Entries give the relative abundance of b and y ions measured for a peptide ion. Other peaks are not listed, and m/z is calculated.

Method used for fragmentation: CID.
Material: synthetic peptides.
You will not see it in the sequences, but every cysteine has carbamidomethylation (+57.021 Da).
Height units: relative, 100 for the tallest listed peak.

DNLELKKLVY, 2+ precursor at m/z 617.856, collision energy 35
182.081 4 y1
230.077 38 b2
281.150 14 y2
343.161 17 b3
357.195 1 b6++
382.257 2 y6++
394.234 2 y3
421.243 2 b7++
446.779 2 y7++
472.204 21 b4
477.785 7 b8++
503.321 24 y8++
522.329 17 y4
527.319 100 b9++
560.342 60 y9++
585.288 13 b5
650.424 20 y5
713.383 4 b6
763.508 25 y6
841.478 14 b7
892.550 23 y7
954.562 25 b8
1005.634 5 y8
1053.630 9 b9

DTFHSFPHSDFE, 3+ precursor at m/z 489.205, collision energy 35
148.060 6 y1
217.082 3 b2
251.108 5 b4++
294.624 1 b5++
295.129 1 y2
364.150 1 b3
366.153 1 y6++
368.158 2 b6++
410.156 1 y3
416.685 1 b7++
439.688 1 y7++
483.204 1 y8++
485.214 1 b8++
497.188 1 y4
501.209 1 b4
528.730 2 b9++
551.733 1 y9++
586.244 12 b10++
588.241 1 b5
625.267 12 y10++
634.247 1 y5
659.778 100 b11++
731.299 2 y6
735.310 1 b6
832.362 1 b7
878.368 1 y7
965.400 1 y8
969.421 1 b8
1102.459 1 y9
1171.480 1 b10

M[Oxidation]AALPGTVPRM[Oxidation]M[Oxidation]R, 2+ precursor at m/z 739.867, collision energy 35
219.080 3 b2
290.117 5 b3
322.154 2 y2
403.201 7 b4
411.210 2 y6++
461.733 1 y7++
469.190 3 y3
490.244 8 y8++
500.254 4 b5
538.771 9 y9++
557.275 4 b6
579.294 3 b11++
595.313 8 y10++
625.291 5 y4
630.831 4 y11++
658.323 8 b7
722.344 100 y5
757.391 2 b8
821.412 2 y6
854.444 2 b9
922.460 1 y7
979.481 3 y8
1010.545 2 b10
1076.534 7 y9
1157.581 2 b11
1304.616 1 b12
1331.692 1 y12

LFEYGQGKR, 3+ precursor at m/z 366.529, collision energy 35
152.111 1 y2++
175.119 3 y1
244.651 2 y4++
261.160 23 b2
273.161 3 y5++
354.693 17 y6++
360.235 26 y3
390.202 2 b3
419.214 100 y7++
462.235 1 b8++
488.294 2 y4
492.749 44 y8++
545.315 2 y5
553.266 1 b4
610.287 1 b5
708.379 1 y6
738.346 1 b6
837.421 1 y7

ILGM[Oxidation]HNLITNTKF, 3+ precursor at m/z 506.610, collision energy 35
166.086 2 y1
227.175 12 b2
255.140 1 y4++
284.197 1 b3
294.181 1 y2
305.663 3 y5++
341.671 3 b6++
362.205 2 y6++
395.229 2 y3
398.213 14 b7++
431.232 1 b4
454.755 19 b8++
475.769 1 y8++
509.272 1 y4
544.298 4 y9++
562.300 1 b10++
568.291 1 b5
610.320 41 y5
612.824 4 b11++
617.816 2 y10++
646.327 100 y11++
676.871 11 b12++
682.334 4 b6
702.869 47 y12++
723.404 11 y6
795.418 11 b7
836.488 1 y7
908.502 3 b8
950.531 1 y8
1009.550 1 b9
1087.589 1 y9
1123.593 1 b10
1224.641 1 b11
1234.625 1 y10

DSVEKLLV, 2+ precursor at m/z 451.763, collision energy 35
203.066 16 b2
231.170 14 y2
280.140 1 b5++
301.200 1 y5++
302.135 9 b3
336.682 2 b6++
344.254 3 y3
350.734 32 y6++
393.224 35 b7++
394.250 4 y7++
431.177 10 b4
472.349 14 y4
559.272 4 b5
601.392 78 y5
672.356 28 b6
700.460 45 y6
785.440 100 b7
787.492 1 y7

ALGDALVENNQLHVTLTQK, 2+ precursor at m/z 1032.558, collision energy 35
357.177 6 b4
376.219 15 y3
428.214 9 b5
489.303 12 y4
534.314 1 y9++
541.298 10 b6
590.351 46 y5
591.336 8 y10++
640.366 17 b7
648.357 5 y11++
688.352 2 b13++
689.419 29 y6
712.878 5 y12++
762.412 14 y13++
769.409 11 b8
788.410 4 b15++
818.954 21 y14++
826.478 60 y7
844.952 5 b16++
854.473 55 y15++
883.452 7 b9
895.476 3 b17++
911.987 10 y16++
939.562 36 y8
940.497 33 y17++
959.505 11 b18++
997.039 10 y18++
997.495 9 b10
1067.621 14 y9
1125.553 7 b11
1181.664 29 y10
1238.638 12 b12
1295.707 58 y11
1375.696 32 b13
1424.749 100 y12
1474.765 71 b14
1523.818 49 y13
1575.812 17 b15
1636.902 8 y14
1688.897 28 b16
1707.939 3 y15
1789.944 10 b17
1822.966 1 y16
1879.987 1 y17
1918.003 2 b18

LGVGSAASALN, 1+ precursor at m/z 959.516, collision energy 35
327.203 1 b4
404.214 1 y4
414.235 2 b5
475.251 10 y5
485.272 3 b6
546.288 7 y6
556.309 9 b7
633.320 17 y7
643.341 8 b8
690.342 9 y8
714.378 32 b9
789.410 8 y9
827.462 100 b10
846.432 4 y10

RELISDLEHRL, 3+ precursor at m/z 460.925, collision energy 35
132.102 1 y1
200.121 1 b3++
213.135 19 y3++
256.663 4 b4++
277.656 8 y4++
286.151 3 b2
288.203 13 y2
300.179 3 b5++
334.198 68 y5++
357.693 4 b6++
391.711 17 y6++
399.235 34 b3
414.235 2 b7++
425.262 90 y3
435.227 23 y7++
478.756 1 b8++
491.769 1 y8++
512.319 38 b4
547.285 10 b9++
548.311 1 y9++
554.305 76 y4
599.351 13 b5
612.833 2 y10++
667.389 13 y5
714.378 100 b6
782.416 6 y6
827.462 18 b7
869.448 8 y7
956.505 9 b8
982.532 1 y8
1093.564 1 b9
1095.616 1 y9

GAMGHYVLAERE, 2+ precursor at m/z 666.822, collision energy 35
260.106 1 b3
304.162 10 y2
309.129 1 b6++
317.128 1 b4
415.205 1 b8++
433.204 10 y3
440.232 1 y7++
454.187 26 b5
504.241 35 y4
508.762 37 y8++
515.245 1 b10++
537.272 24 y9++
593.295 33 b11++
602.793 44 y10++
617.250 92 b6
617.325 92 y5
638.311 8 y11++
716.318 100 b7
716.394 100 y6
829.403 21 b8
879.457 98 y7
900.440 10 b9
1016.516 15 y8
1029.482 10 b10
1073.537 18 y9
1185.583 1 b11
1204.578 2 y10

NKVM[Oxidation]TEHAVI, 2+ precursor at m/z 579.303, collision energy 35
231.170 2 y2
243.145 3 b2
284.658 1 y5++
295.652 1 b5++
302.207 1 y3
335.182 1 y6++
342.214 3 b3
360.173 1 b6++
428.703 8 b7++
439.266 3 y4
458.234 1 y8++
464.221 49 b8++
489.249 3 b4
513.755 100 b9++
568.309 1 y5
590.297 1 b5
669.357 2 y6
719.339 3 b6
816.392 6 y7
856.398 4 b7
915.460 9 y8
927.435 6 b8
1026.504 1 b9

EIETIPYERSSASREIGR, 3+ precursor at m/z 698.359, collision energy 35
232.140 2 y2
243.134 9 b2
345.224 18 y3
359.204 5 y6++
372.177 4 b3
394.722 3 y7++
438.238 12 y8++
473.224 12 b4
474.267 14 y4
481.754 9 y9++
559.805 37 y10++
566.288 9 b9++
586.308 17 b5
624.326 11 y11++
630.368 4 y5
653.320 24 b11++
683.361 23 b6
688.838 100 b12++
717.400 2 y6
732.354 6 b13++
754.384 91 y13++
788.437 5 y7
810.926 13 y14++
846.424 5 b7
861.450 37 y15++
874.926 14 b15++
875.469 14 y8
925.971 46 y16++
931.468 1 b16++
959.979 38 b17++
962.501 6 y9
975.467 2 b8
982.513 1 y17++
1118.603 7 y10
1131.568 1 b9
1218.600 1 b10
1247.645 1 y11

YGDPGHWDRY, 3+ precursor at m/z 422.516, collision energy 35
182.081 11 y1
221.092 7 b2
227.108 1 y3++
314.130 4 b6++
320.148 1 y4++
336.119 27 b3
338.182 2 y2
388.677 7 y5++
407.169 1 b7++
417.188 2 y6++
433.172 1 b4
453.209 2 y3
464.683 3 b8++
465.714 100 y7++
490.193 1 b5
523.228 29 y8++
542.733 1 b9++
551.739 47 y9++
627.252 1 b6
639.289 5 y4
776.347 1 y5
833.369 1 y6
930.422 1 y7